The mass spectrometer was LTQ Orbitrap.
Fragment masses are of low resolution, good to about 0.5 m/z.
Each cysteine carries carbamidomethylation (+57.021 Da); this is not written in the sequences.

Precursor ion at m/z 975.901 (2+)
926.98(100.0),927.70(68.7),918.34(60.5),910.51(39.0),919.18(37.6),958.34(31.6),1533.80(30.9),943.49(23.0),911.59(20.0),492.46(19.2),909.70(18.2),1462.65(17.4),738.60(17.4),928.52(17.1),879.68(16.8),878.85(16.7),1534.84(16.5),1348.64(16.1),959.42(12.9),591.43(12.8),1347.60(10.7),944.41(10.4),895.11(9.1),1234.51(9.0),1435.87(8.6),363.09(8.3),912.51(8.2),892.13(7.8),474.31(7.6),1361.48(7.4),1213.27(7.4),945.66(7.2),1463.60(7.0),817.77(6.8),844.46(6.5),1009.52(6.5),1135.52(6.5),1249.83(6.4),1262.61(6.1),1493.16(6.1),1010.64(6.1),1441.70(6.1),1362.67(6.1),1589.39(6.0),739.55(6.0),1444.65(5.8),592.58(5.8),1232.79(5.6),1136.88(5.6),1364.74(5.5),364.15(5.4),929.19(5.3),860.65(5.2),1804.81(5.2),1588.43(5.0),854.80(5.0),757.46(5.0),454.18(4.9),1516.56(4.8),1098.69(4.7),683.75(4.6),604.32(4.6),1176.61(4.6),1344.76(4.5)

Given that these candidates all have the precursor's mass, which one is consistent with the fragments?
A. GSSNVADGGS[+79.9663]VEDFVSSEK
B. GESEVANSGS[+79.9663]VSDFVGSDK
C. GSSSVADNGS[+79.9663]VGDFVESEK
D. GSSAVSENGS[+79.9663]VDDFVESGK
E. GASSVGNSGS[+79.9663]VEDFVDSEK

The answer is C, GSSSVADNGS[+79.9663]VGDFVESEK.

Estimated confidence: 0.99
Annotated peaks: y3 = 363.09; y4-H2O = 474.31; y4 = 492.46; y5 = 591.43; y5 isotope = 592.58; b7 = 604.32; y6 = 738.60; y6 isotope = 739.55; b9-H2O = 757.46; b10-H3PO4 = 844.46; y16++ = 860.65; y17-H2O++ = 895.11; y8 = 910.51; y8 isotope = 911.59; p-H3PO4++ = 926.98; b11-H3PO4 = 943.49; b11-H3PO4 isotope = 944.41; y9 = 1009.52; b12 = 1098.69; y11-H3PO4 = 1135.52; y10 = 1176.61; y12-H3PO4 = 1249.83; b14-H3PO4 = 1262.61; y12 = 1347.60; y13-H3PO4 = 1364.74; y14-H3PO4 = 1435.87; b15-H2O = 1441.70; y13-H2O = 1444.65; y13 = 1462.65; y13 isotope = 1463.60; y14-NH3 = 1516.56; y14 = 1533.80; b18 = 1804.81